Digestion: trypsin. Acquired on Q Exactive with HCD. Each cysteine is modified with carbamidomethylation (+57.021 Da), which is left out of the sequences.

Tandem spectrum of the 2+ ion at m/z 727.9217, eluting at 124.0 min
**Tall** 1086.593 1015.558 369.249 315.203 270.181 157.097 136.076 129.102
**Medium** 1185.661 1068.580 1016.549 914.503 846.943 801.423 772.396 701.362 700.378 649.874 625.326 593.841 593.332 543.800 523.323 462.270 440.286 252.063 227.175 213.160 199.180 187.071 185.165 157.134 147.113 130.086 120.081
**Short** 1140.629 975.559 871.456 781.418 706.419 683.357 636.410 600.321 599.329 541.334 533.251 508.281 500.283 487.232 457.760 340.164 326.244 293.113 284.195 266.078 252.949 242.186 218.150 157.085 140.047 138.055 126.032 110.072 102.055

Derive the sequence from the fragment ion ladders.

The precursor ion (m/z 727.9217, charge 2+) has a neutral mass of 1453.829 Da.

y ladder, read from the C-terminal end, beginning with water plus a proton (19.018):
y1 147.113: +128.095 = K
y2 218.150: +71.037 = A
y3 315.203: +97.053 = P
y4 462.270: +147.067 = F
y5 599.329: +137.059 = H
y6 700.378: +101.049 = T
y7 801.423: +101.045 = T
y8 914.503: +113.080 = L/I
y9 1015.558: +101.055 = T
y10 1086.593: +71.035 = A
y11 1185.661: +99.068 = V
MH+ - last y ion: 269.18 = maybe L/I + R; order not shown

b ions, from the N-terminus, starting at a proton (1.007):
b? 157.097: +156.090 = maybe R, or G + V; order not shown
b? 270.181: +113.084 = L/I
b? 369.249: +99.068 = V
b? 440.286: +71.037 = A
b? 541.334: +101.048 = T

Together the steps give {156.090}LVATLTTHFPAK, with each open stretch written as its mass. Read L as L or I.

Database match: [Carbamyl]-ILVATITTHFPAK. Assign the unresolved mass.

The gap of 156.090 is [Carbamyl]-I, calculated 156.090.
Total: 1453.829 Da calculated, 1453.829 Da from the precursor.

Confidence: 90%
Annotated peaks: y1 = 147.11; y2 = 218.15; y3 = 315.20; y4 = 462.27; y5 = 599.33; y6 = 700.38; y7 = 801.42; y8 = 914.50; y8²⁺ = 457.76; y9 = 1015.56; y9²⁺ = 508.28; y10 = 1086.59; y10²⁺ = 543.80; y11 = 1185.66; y11²⁺ = 593.33; y12²⁺ = 649.87; b1 = 157.10; b2 = 270.18; b3 = 369.25; b4 = 440.29; b5 = 541.33; y1-NH3 = 130.09; y6-NH3 = 683.36; y10-H2O = 1068.58; b5-H2O = 523.32; b6-H2O = 636.41; b9-H2O = 975.56; a1 = 129.10; a2 = 242.19; int LV-CO = 185.17; int LV = 213.16; int LVA = 284.20; int TTH = 340.16; int TTHF = 487.23; immonium H = 110.07; immonium F = 120.08